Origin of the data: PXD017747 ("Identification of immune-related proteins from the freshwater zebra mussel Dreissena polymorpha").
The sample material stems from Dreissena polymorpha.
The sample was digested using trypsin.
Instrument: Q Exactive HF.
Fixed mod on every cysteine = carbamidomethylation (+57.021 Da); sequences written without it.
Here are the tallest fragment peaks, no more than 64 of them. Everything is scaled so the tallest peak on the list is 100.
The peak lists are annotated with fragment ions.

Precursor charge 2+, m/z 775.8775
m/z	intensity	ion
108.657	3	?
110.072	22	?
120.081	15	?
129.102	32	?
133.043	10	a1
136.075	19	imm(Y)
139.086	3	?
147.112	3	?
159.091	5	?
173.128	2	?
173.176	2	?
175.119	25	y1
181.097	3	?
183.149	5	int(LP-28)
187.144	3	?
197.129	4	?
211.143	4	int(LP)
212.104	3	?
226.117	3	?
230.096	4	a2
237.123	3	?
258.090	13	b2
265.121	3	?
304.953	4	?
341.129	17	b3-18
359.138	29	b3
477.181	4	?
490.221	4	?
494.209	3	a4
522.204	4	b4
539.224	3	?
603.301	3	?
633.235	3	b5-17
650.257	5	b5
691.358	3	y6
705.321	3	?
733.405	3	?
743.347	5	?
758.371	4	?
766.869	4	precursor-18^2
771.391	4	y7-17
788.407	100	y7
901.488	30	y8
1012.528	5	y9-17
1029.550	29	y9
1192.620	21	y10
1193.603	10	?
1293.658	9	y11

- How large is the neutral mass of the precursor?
  Mass (neutral) 1549.740 Da, computed as (m/z − 1.00728) × 2.

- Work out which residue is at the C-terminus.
  Arginine (R)

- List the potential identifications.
  CPTYQLPSGCVLR
Posterior probability: 99%
Close rivals: n/a

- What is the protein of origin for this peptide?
  Uncharacterized protein (DPMN_176533, A0A9D4EAB5), residues 256 to 268.